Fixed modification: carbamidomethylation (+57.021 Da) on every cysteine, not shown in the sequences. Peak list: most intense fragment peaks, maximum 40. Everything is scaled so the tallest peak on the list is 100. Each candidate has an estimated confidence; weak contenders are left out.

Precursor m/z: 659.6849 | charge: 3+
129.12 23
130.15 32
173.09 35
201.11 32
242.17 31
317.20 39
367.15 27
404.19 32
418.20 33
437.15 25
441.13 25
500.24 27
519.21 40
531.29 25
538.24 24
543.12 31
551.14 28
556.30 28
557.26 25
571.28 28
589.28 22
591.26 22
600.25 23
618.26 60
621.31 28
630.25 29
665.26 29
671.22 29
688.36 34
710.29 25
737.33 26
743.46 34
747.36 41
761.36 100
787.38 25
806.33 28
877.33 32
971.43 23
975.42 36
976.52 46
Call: TKDSESLIQDLESLTGLK
ID confidence: 99%
Formula: C84H145N21O33; Error: +0.8 ppm; Share of listed intensity explained: 40%; Bonds covered: 9 of 17; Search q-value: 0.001; Protein match: Uncharacterized protein (Tery_2646, Q111I3); Stretches of unproven order: T1-D3, S4-S6, I8-Q9, D10-L11, G16-K18
Peak assignments: 317.20 y3 | 418.20 y4 | 531.29 y5 | 618.26 y6 | 747.36 y7 | 975.42 y9 | 665.26 y12^2 | 173.09 b3^2 | 761.36 b7 | 129.12 y1-H2O | 242.17 y2-H2O | 630.25 b6-H2O | 671.22 b12-H2O^2

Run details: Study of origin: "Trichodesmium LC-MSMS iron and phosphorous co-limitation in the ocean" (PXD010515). This sample is of Trichodesmium erythraeum IMS101 origin. Sample details: strain: IMS101. Proteins were subjected to digestion with trypsin. These spectra were measured on Orbitrap Fusion. Fragment tolerance: 0.5 m/z.